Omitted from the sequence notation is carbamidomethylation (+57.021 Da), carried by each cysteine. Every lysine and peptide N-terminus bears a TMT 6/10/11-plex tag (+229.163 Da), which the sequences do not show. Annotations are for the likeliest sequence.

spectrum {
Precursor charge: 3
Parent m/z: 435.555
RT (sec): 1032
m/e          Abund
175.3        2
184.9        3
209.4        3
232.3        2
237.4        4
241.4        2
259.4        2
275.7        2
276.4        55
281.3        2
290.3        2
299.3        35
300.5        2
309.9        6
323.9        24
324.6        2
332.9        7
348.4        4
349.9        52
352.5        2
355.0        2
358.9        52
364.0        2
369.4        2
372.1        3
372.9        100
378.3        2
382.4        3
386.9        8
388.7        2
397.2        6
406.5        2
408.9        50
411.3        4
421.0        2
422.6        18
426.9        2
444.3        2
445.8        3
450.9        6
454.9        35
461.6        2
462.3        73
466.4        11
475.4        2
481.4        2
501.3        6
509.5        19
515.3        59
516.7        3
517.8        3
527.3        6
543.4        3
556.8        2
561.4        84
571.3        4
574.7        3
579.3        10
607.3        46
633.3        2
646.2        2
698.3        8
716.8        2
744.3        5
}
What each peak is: 175.3 (y1+) | 276.4 (y2+) | 462.3 (y4+) | 561.4 (y5+) | 698.3 (y6+) | 349.9 (y6++) | 454.9 (y8++) | 397.2 (b1+) | 607.3 (b3+) | 744.3 (b4+) | 372.9 (b4++) | 422.6 (b5++) | 450.9 (b6++) | 515.3 (b7++) | 509.5 (b3-H3PO4+) | 323.9 (b4-H3PO4++) | 579.3 (a3+) | 466.4 (b7-H3PO4++ or a2+)
Hits:
1) S[Phospho]PLHVGETR (near certain)
PTMs: phosphorylation on S1; Calculated monoisotopic mass: 1303.6489 Da; Share of listed intensity explained: 70%; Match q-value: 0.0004; Stretches of unproven order: P2-L3

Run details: Sampled organism(s): Homo sapiens. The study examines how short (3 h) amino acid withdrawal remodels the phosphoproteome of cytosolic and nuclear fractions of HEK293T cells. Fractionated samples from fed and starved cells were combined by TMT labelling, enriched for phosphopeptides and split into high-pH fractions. Sample conditions: strain: HEK293T; material: cells; extract: phosphopeptide enrichment (Fe-NTA); fraction: 3. Cleaved with trypsin. Precursors were fragmented using CID; instrument: Orbitrap Fusion Lumos. The fragment scans are low resolution (about ±0.5 m/z).